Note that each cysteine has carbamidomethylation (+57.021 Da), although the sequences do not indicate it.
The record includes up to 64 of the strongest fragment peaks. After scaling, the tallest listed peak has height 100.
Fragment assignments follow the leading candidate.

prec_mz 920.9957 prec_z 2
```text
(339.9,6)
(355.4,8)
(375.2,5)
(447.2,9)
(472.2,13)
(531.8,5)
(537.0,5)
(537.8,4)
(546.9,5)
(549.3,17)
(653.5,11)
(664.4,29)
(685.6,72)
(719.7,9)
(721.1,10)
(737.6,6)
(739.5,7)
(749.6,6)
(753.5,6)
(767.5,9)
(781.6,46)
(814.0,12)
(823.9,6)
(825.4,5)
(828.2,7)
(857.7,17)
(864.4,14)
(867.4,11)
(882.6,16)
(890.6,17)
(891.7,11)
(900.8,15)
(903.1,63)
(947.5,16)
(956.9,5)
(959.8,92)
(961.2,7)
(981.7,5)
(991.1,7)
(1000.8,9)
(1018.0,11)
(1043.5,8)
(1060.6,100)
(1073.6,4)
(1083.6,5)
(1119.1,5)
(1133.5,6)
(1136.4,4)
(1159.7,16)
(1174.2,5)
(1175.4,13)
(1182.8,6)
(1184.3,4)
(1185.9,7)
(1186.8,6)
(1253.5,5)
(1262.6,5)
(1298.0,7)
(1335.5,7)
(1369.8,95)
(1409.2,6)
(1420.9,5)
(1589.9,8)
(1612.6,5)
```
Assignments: 1060.6 y9, 1369.8 y12, 959.8 y8, 685.6 y12++, 781.6 b8, 664.4 b7-H2O, 549.3 y4, 882.6 b9, 1159.7 y10, 864.4 b9-H2O, 472.2 b5, 721.1 y13++, 1043.5 y9-NH3, 753.5 a8, 749.6 y14++, 1420.9 b14
Matches:
#1 EDVGAPLVTPSLLQM(+15.99)VR [0.99]
Chemical formula: C80H137N21O26S | Monoisotopic mass: 1839.9764 Da | Precursor mass error: +0.2 ppm | Share of listed intensity explained: 56% | Backbone bonds with an ion: 8 of 16 | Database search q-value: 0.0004 | Source protein: NHS-like protein 3 (NHSL3, Q9P206) | Position in protein: 813-829

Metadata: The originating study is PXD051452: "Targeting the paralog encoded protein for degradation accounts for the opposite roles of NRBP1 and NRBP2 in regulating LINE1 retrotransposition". Biological source: Homo sapiens. Digestion was done with trypsin. Expect fragment mass errors of up to 0.5 m/z.